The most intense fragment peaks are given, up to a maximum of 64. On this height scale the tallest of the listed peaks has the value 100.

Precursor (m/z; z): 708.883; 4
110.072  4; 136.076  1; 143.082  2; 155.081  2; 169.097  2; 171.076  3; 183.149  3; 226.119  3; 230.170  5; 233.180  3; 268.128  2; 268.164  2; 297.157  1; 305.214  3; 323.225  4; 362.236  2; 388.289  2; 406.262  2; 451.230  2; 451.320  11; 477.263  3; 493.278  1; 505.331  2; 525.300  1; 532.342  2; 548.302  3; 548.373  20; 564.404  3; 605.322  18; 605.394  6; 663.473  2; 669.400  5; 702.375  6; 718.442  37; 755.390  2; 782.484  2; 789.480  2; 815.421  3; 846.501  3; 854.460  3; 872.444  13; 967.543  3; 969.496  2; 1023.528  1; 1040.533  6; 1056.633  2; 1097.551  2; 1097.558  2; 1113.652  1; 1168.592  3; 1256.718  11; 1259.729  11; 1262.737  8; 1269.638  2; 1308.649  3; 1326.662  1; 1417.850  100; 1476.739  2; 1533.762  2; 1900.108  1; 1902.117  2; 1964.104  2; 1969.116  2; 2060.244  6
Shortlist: unassigned

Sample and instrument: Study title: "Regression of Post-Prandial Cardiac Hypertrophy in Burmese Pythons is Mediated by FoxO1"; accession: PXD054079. The sample was prepared from Python bivittatus. Proteins were subjected to digestion with trypsin. The instrument used was Q Exactive HF-X. Fragment peaks have been charge-reduced to 1+ wherever their charge could be determined.